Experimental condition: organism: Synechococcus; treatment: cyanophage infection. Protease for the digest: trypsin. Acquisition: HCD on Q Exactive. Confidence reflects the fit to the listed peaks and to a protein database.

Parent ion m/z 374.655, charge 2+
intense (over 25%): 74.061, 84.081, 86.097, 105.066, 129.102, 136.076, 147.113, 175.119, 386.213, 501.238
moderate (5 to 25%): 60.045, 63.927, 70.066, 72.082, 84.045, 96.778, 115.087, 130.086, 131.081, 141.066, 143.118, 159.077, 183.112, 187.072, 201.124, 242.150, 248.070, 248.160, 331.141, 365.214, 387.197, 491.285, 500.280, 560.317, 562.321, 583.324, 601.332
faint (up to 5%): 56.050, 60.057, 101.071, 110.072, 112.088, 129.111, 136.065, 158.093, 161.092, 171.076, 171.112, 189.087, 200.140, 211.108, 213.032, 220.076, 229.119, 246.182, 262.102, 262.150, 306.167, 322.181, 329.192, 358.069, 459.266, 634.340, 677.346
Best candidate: SC(+57.02)DGPGR, very high, 98%
Backbone bonds with an ion: 5 of 6
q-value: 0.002
Measured neutral mass: 747.295 Da
Peak labels: [(60.05, "a1"), (70.07, "immonium P"), (112.09, "immonium R-NH3"), (158.09, "y1-NH3"), (175.12, "y1"), (220.08, "a2"), (248.07, "b2"), (329.19, "y3"), (331.14, "y6^2"), (386.21, "y4"), (501.24, "y5")]